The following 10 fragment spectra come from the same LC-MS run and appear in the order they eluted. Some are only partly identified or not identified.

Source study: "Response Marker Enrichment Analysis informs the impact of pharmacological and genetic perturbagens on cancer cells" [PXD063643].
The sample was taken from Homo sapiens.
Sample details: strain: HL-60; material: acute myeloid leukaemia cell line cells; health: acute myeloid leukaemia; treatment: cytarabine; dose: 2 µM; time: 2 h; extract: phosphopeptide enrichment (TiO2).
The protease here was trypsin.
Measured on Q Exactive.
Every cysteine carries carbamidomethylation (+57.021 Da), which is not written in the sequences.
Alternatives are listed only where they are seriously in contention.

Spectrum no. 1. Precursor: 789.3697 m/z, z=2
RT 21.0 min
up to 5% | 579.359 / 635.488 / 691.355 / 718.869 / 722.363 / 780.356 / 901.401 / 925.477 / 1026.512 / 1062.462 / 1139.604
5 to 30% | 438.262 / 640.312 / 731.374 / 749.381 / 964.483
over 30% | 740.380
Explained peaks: y4 579.36, precursor-H3PO4++ 740.38, precursor-H2O++ 780.36, b9-H3PO4 901.40, y8 925.48, y9 1026.51, y10 1139.60
Putative peptide: RDS(ph)LTGSSDLYKR (strong)
Formula: C62H105N20O26P
Monoisotopic mass: 1576.7247 Da
Precursor mass error: +0.1 ppm

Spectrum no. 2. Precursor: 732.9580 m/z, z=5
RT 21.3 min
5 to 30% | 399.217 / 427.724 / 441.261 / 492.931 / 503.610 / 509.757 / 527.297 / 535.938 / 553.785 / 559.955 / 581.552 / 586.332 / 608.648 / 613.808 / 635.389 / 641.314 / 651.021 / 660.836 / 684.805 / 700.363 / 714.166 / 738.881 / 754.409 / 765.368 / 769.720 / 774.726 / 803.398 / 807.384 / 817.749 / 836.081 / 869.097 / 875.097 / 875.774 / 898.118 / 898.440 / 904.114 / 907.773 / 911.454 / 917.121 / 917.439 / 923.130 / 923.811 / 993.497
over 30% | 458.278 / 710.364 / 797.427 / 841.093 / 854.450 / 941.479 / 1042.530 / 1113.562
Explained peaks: y7++ 399.22, y8++ 427.72, y4 458.28, b14+++ 492.93, b15+++ 535.94, y5 586.33, b12++ 660.84, y6 700.36, b13++ 710.36, b14++ 738.88, b15-H3PO4++ 754.41, y7 797.43, b15++ 803.40, b22+++ 807.38, y8 854.45, y9 941.48, y10 1042.53, y11 1113.56
Putative peptide: S(ph)RGPPRPRPAPAVGEAEDKENQQATSGPNQPSVR (strong)
Formula: C148H243N52O55P
Monoisotopic mass: 3659.7554 Da
Precursor mass error: -0.5 ppm

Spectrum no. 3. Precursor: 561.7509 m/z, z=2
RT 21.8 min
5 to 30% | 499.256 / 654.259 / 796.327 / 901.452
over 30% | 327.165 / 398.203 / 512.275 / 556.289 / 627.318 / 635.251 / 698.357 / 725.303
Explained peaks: b4 327.17, b5 398.20, y5-H3PO4 499.26, y6-H3PO4 556.29, y7-H3PO4 627.32, y6 654.26, y8-H3PO4 698.36, y7 725.30, y8 796.33
Putative peptide: (ac)-AAAAAAGSGT(ph)PR (weak); or (ac)-AAAAAAGS(ph)GTPR (very weak)

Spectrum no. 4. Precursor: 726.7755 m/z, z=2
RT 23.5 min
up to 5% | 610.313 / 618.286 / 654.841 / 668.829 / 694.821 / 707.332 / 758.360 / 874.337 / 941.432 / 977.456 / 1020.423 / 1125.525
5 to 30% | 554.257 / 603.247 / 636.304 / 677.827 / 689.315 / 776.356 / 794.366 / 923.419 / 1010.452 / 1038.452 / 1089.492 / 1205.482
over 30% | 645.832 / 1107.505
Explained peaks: y11-H3PO4++ 554.26, y11++ 603.25, y6-H2O 618.29, y6 636.30, y7-H2O 689.32, y7 707.33, y8-H3PO4 776.36, y8 874.34, y9-H3PO4 923.42, y10-H3PO4 1010.45, y11-H3PO4 1107.51, y11 1205.48
Putative peptide: SCPSFS(ph)ASSEGTR (weak); or SCPS(ph)FSASSEGTR (very weak); or SCPSFSAS(ph)SEGTR (very weak); or SCPSFSASS(ph)EGTR (very weak)

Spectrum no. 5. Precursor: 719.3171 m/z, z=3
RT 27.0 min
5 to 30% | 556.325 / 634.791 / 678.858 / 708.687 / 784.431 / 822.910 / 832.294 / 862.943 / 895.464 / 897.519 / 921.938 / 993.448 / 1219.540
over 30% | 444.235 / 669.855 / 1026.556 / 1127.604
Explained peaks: y5 556.33, y12-NH3++ 669.86, y7 784.43, y15++ 822.91, b8-H3PO4 832.29, y8 897.52, y17-H3PO4++ 921.94, y9 1026.56, y10 1127.60
Putative peptide: SQS(ph)ESSDEVTELDLSHGKK (moderate); or SQSES(ph)SDEVTELDLSHGKK (very weak); or S(ph)QSESSDEVTELDLSHGKK (very weak); or SQSESS(ph)DEVTELDLSHGKK (very weak)

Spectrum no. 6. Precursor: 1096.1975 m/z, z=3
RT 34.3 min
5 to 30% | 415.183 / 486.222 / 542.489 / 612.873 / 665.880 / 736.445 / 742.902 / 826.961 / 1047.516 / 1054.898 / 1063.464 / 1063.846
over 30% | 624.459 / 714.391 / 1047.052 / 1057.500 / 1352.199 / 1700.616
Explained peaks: b4 415.18, b5 486.22, y14++ 714.39, y7 736.45, y15++ 742.90, y27-H3PO4++ 1352.20
Putative peptide: DLADAPAEELQEKGS(ph)PAGPPPSQGQPAARPPK (weak)

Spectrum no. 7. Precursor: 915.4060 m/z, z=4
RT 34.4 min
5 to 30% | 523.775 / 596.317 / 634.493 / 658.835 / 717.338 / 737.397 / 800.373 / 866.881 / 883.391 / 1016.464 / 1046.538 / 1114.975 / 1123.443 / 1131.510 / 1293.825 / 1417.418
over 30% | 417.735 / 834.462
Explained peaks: y7++ 417.74, y9++ 523.78, b6 717.34, y6 737.40, y7 834.46, y9 1046.54, b10 1131.51
Putative peptide: NFSRPDGLEDSEDSKEDENVPT(ph)APDPPSQHLR (very weak); or NFSRPDGLEDS(ph)EDSKEDENVPTAPDPPSQHLR (very weak); or NFSRPDGLEDSEDS(ph)KEDENVPTAPDPPSQHLR (very weak)

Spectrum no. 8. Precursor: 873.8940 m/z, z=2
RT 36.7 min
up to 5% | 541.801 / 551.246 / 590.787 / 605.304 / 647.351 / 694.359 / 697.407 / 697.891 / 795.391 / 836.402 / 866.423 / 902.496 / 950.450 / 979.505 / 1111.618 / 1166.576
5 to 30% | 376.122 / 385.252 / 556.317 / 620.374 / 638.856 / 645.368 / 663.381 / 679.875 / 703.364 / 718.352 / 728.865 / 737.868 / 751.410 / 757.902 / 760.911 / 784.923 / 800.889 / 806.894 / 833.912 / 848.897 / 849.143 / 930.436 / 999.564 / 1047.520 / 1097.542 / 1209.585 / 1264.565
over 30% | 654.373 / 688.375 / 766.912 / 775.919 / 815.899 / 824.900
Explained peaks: y3 385.25, y10-H3PO4++ 556.32, y10++ 605.30, y12-H3PO4++ 654.37, y12-H2O++ 694.36, y6-H3PO4 697.41, y12++ 703.36, y13-H3PO4++ 737.87, y6 795.39, precursor-H3PO4++ 824.90, y7 866.42, y8 979.51, b11-H3PO4 1097.54, y10-H3PO4 1111.62, y10 1209.59, b12-H3PO4 1264.57
Putative peptide: SSS(ph)PVTELASRS(ph)PIR (moderate); or S(ph)SSPVTELASRS(ph)PIR (very weak); or SSS(ph)PVTELAS(ph)RSPIR (very weak)

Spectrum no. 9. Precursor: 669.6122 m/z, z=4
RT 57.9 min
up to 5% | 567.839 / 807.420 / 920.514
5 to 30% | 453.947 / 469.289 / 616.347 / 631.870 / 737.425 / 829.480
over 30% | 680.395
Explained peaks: y9++ 469.29, y12++ 631.87, y13++ 680.40, b8-H3PO4 807.42, y16++ 829.48, b9-H3PO4 920.51
Putative peptide: S(ph)LPLGVEELGQLPPVEGPGGRPLRK (weak)

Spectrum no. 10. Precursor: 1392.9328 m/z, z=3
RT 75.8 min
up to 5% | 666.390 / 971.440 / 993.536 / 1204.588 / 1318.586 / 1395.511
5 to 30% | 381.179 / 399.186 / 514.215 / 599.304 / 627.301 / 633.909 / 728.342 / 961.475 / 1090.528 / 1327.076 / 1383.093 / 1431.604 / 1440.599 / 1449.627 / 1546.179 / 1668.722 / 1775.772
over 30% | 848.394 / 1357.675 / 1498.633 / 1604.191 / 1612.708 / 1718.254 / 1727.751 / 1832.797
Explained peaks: b4-H2O 381.18, b4 399.19, b5 514.22, a6 599.30, b6 627.30, b7 728.34, y7 848.39, y8 961.48, b9 971.44, y9 1090.53, b23++ 1327.08, y12 1357.68, y24-NH3++ 1431.60, y30++ 1775.77
Putative peptide: DPSVDITQDLVDESEEERFDDMSS(ph)PGLELPSCELSR (weak); or DPSVDITQDLVDES(ph)EEERFDDMSSPGLELPSCELSR (very weak); or DPSVDITQDLVDESEEERFDDMS(ph)SPGLELPSCELSR (very weak)